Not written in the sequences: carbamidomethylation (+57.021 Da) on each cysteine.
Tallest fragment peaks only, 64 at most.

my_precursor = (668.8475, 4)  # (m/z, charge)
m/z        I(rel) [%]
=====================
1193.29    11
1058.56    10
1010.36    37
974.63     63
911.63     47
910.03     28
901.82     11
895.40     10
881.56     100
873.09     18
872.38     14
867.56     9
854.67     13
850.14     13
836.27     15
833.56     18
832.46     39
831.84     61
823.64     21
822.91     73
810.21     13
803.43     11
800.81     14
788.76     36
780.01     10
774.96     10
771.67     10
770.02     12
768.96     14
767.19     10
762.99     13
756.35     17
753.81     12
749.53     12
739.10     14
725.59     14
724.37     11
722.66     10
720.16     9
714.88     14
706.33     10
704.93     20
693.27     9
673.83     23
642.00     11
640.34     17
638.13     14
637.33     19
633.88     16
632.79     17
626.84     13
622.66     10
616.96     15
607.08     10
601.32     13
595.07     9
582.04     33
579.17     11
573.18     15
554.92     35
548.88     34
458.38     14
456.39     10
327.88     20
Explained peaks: 327.88 is y6(2+); 456.39 is y9(2+); 458.38 is y4; 554.92 is b15(3+); 673.83 is b12(2+) or b19(3+); 725.59 is y7; 788.76 is b14(2+); 822.91 is y16(2+) or b15-H2O(2+); 831.84 is b15(2+); 854.67 is y8; 881.56 is b16(2+); 910.03 is b17(2+); 911.63 is y9; 974.63 is b18(2+); 1010.36 is b19(2+) or y10; 1058.56 is b20(2+); 1193.29 is b23(2+)
Ranking: {"KTFGHELSEFGLDNSVGEAPVVAIR": "secure, 99%"}
PTMs: none
Elemental formula: C119H186N32O38
Monoisotopic mass: 2671.3606 Da
Protein: Protein disulfide-isomerase A3 (PDIA3, Q8JG64)
Location: 303-327
Protein's organism: Gallus gallus
Order taken from the database: K1-N14, V22-A23, I24-R25

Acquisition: Source organism: Gallus gallus. Sample conditions: material: spermatozoa. The proteins had been digested by trypsin. Recorded on LTQ Orbitrap Velos. Fragment masses are of low resolution, good to about 0.5 m/z.